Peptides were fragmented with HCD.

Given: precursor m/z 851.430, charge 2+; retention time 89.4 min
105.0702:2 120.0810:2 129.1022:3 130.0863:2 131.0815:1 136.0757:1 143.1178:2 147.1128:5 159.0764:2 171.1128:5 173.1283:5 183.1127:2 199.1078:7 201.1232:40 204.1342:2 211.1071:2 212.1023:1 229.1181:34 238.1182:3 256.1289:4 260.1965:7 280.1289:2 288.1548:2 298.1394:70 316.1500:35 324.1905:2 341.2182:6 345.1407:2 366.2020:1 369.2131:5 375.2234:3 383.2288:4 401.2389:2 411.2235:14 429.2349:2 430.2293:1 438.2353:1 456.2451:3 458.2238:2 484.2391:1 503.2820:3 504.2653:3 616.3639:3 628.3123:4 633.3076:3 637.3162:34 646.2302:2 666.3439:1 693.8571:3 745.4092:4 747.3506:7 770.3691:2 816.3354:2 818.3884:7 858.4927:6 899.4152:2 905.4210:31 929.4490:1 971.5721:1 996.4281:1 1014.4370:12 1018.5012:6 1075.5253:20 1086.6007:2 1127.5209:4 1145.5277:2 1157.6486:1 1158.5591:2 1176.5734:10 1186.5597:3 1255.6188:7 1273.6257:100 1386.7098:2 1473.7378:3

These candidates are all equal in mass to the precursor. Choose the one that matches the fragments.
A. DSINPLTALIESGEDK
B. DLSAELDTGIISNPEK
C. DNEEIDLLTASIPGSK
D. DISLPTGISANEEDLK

D; DISLPTGISANEEDLK.

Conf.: 99%
Fragment annotation: y1-H2O+ (129.1022), y1-NH3+ (130.0863), internal TG-CO (131.0815), internal GI-CO (143.1178), y1+ (147.1128), internal TG (159.0764), internal GI (171.1128), internal PT (199.1078), a2+ (201.1232), b2-H2O+ (211.1071), b2+ (229.1181), internal PTG-H2O (238.1182), internal PTG (256.1289), y2+ (260.1965), a3+ (288.1548), b3-H2O+ (298.1394), b3+ (316.1500), internal LPTG (369.2131), y3+ (375.2234), a4+ (401.2389), b4-H2O+ (411.2235), b4+ (429.2349), internal PTGIS (456.2451), y4+ (504.2653), y12-H2O++ (628.3123), y5+ (633.3076), y12++ (637.3162), b7-H2O+ (666.3439), y13++ (693.8571), y6+ (747.3506), y7+ (818.3884), y8+ (905.4210), y9+ (1018.5012), y10+ (1075.5253), y11-H2O+ (1158.5591), y11+ (1176.5734), y12-H2O+ (1255.6188), y12+ (1273.6257), y13+ (1386.7098), y14+ (1473.7378)